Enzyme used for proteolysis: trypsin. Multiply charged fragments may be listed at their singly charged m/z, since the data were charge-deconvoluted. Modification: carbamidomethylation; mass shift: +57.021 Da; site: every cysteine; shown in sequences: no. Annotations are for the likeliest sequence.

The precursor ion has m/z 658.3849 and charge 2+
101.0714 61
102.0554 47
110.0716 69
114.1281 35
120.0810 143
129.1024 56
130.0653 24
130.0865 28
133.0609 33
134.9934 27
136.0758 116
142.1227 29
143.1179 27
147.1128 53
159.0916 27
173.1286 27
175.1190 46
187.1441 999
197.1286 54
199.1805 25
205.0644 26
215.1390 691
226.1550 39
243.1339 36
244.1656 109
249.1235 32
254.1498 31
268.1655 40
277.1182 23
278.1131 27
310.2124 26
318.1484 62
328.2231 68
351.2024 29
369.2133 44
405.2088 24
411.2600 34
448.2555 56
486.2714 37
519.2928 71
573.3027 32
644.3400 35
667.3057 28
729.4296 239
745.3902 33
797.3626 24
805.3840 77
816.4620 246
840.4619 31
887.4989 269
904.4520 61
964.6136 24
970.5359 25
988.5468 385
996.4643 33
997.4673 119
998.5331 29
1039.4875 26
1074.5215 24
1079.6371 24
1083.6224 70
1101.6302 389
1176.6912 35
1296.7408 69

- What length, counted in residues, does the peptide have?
  Residues: 13.

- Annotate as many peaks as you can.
  147.1128 is y1 +K; 244.1656 is y2 +P; 448.2555 is y4 +GF; 519.2928 is y5 +A; 729.4296 is y7 +PI; 816.4620 is y8 +S; 887.4989 is y9 +A; 988.5468 is y10 +T; 1101.6302 is y11 +L; 215.1390 is b2 +TI; 328.2231 is b3 +L; 129.1024 is y1-H2O; 130.0865 is y1-NH3; 226.1550 is y2-H2O; 970.5359 is y10-H2O; 1083.6224 is y11-H2O; 197.1286 is b2-H2O; 310.2124 is b3-H2O; 411.2600 is b4-H2O; 187.1441 is a2; 369.2133 is internal-ASPI; 486.2714 is internal-PIAGF; 120.0810 is F immonium

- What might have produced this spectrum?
  TILTASPIAGFPK
Confidence in the match: 99%

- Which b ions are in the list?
  b2 and b3.